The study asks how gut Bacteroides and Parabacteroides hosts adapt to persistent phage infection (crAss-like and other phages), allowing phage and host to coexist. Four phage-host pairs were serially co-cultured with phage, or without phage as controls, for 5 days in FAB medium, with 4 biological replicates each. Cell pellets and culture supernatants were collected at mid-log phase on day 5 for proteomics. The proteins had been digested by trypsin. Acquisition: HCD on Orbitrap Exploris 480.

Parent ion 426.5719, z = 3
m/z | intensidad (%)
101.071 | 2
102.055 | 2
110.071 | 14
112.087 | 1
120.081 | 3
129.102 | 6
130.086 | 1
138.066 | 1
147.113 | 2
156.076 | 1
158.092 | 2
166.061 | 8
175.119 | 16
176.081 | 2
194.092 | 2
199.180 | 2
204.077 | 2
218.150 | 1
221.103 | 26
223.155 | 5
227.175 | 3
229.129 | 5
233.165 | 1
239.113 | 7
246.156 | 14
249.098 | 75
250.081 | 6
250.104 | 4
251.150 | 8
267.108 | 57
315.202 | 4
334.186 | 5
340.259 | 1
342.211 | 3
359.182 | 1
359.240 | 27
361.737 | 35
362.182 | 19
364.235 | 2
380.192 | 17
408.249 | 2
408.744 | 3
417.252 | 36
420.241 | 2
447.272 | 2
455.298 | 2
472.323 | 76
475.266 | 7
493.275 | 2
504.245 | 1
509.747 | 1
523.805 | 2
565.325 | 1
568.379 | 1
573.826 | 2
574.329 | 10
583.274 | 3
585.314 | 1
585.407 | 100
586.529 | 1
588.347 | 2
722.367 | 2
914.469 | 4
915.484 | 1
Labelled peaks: 147.113: y1, 218.150: y2, 315.202: y3, 914.469: y8, 227.175: b2, 364.235: b3, 722.367: b6, 129.102: y1-H2O, 130.086: y1-NH3, 199.180: a2, 101.071: immonium Q, 110.071: immonium H
Best hit: ILHPTC[+57.0215]IQPAK
How sure: fairly confident, 90%
Mods: carbamidomethylation on C6
Monoisotopic mass: 1276.6962 Da
Explained intensity: 6%
Bond coverage: 6 of 10
Residues the ladder does not order: P4-C6, I7-Q8
Looks chimeric with: EHILLAR/2 at m/z 426.26, with 175.119: y1, 246.156: y2, 267.108: b2, 359.240: y3, 380.192: b3, 472.323: y4, 493.275: b4, 585.407: y5